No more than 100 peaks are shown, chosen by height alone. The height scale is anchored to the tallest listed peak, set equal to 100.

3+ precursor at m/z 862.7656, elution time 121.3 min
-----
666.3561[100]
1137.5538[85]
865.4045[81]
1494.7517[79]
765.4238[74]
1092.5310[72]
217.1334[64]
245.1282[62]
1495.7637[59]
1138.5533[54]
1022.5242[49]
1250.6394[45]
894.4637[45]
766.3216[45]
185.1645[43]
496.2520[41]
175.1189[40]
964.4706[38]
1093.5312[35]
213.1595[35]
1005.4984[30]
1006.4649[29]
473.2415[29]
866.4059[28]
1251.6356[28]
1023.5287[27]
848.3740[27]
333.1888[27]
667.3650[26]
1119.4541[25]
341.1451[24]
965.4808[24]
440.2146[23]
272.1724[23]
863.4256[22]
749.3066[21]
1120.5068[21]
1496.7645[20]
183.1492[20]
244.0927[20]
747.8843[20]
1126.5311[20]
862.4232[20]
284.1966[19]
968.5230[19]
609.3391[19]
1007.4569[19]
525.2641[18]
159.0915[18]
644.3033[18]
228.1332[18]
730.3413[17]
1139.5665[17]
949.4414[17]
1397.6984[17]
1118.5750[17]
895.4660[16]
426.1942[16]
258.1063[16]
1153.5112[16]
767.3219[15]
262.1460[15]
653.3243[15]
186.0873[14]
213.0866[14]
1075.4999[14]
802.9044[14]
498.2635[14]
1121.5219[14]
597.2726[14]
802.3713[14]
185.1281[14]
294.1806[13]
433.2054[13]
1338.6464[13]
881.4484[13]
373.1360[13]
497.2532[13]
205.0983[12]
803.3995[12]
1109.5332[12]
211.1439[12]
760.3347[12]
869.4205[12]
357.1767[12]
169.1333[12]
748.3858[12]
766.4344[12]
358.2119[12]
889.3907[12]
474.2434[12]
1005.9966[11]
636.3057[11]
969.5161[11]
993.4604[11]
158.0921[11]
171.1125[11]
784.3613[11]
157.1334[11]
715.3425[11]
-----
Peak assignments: 175.1189 is y1 +R, 262.1460 is y2 +S, 333.1888 is y3 +A, 496.2520 is y4 +Y, 609.3391 is y5 +L, 666.3561 is y6 +G, 765.4238 is y7 +V, 894.4637 is y8 +E, 1022.5242 is y9 +Q, 1137.5538 is y10 +D, 1250.6394 is y11 +I, 1397.6984 is y12 +F, 1494.7517 is y13 +P, 747.8843 is y13^2, 440.2146 is b4, 865.4045 is b8, 964.4706 is b9 +V, 1092.5310 is b10 +Q, 158.0921 is y1-NH3, 245.1282 is y2-NH3, 1005.4984 is y9-NH3, 802.9044 is y14-H2O^2, 749.3066 is b7-NH3, 848.3740 is b8-NH3, 1075.4999 is b10-NH3, 169.1333 is a2, 171.1125 is internal GL, 213.0866 is internal PD, 228.1332 is internal VQ, 244.0927 is internal DQ, 258.1063 is internal QE, 341.1451 is internal PDQ, 357.1767 is internal IDQ, 358.2119 is internal PFI, 373.1360 is internal DQE, 473.2415 is internal PFID, 525.2641 is internal PDNVV, 653.3243 is internal PDNVVQ, 730.3413 is internal PFIDQE, 474.2434 is internal PFID isotope, 497.2532 is y4 isotope, 667.3650 is y6 isotope, 748.3858 is y13^2 isotope, 803.3995 is y14-H2O^2 isotope, 866.4059 is b8 isotope, 895.4660 is y8 isotope, 965.4808 is b9 isotope, 1023.5287 is y9 isotope, 1093.5312 is b10 isotope, 1138.5533 is y10 isotope, 1139.5665 is y10 2nd isotope, 1251.6356 is y11 isotope, 1495.7637 is y13 isotope, 1496.7645 is y13 2nd isotope
Best match: VPDQPDNVVQPFIDQEVGLYASR
Est. probability: 0.99
Elemental formula: C115H176N30O38
Calculated monoisotopic mass: 2585.2762 Da
Precursor error: -0.5 ppm
Source protein: Transcriptional regulator, LysR family (SPO3240, Q5LNG5)
Taxon: Ruegeria pomeroyi
Precursor neutral mass: 2585.275 Da

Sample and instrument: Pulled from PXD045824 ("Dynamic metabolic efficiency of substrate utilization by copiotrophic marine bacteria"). The study's record names Alteromonas macleodii and Ruegeria pomeroyi DSS-3. The sample: strain: DSS-3; material: cells; medium: glucose + acetate. Proteolytic enzyme: trypsin. Spectra from Orbitrap Fusion.